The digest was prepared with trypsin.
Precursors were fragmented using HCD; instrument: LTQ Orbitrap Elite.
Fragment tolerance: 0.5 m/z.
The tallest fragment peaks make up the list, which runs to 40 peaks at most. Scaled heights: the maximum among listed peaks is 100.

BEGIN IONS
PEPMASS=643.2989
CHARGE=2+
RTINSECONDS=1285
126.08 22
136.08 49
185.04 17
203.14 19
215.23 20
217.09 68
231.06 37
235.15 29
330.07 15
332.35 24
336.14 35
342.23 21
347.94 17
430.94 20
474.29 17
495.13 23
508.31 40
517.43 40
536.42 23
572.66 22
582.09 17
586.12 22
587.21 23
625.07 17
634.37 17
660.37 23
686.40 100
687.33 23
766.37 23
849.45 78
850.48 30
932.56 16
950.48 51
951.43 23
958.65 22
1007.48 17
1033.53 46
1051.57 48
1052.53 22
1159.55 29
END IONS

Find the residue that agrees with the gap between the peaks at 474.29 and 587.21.
The gap is 112.92, which matches leucine or isoleucine (L/I), residue mass 113.08.

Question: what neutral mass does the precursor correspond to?
First m/z − 1.00728, then × 2: 1284.583 Da.

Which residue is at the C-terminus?
Serine, written S.

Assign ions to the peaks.
136.08 imm Y | 185.04 b2-H2O+ | 203.14 b2+ | 217.09 y2-H2O+ | 235.15 y2+ | 336.14 y3+ | 474.29 b4+ | 586.12 y10++ | 587.21 b5+ | 634.37 parent-H2O++ | 686.40 b6+ | 687.33 b6+ iso1 | 849.45 b7+ | 850.48 b7+ iso1 | 932.56 b8-H2O+ | 950.48 b8+ | 951.43 b8+ iso1 | 1033.53 b9-H2O+ | 1051.57 b9+ | 1052.53 b9+ iso1

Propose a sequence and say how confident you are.
DSDRLVYTTES
Conf.: firm, 99%
Next best: none in contention

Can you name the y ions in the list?
y2, y3 and y10.

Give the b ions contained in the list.
b2, b4, b5, b6, b7, b8 and b9.

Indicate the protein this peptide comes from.
Cell wall hydrolase/autolysin (Ccel_2890, B8I884, Ruminiclostridium cellulolyticum), residues 104 to 114.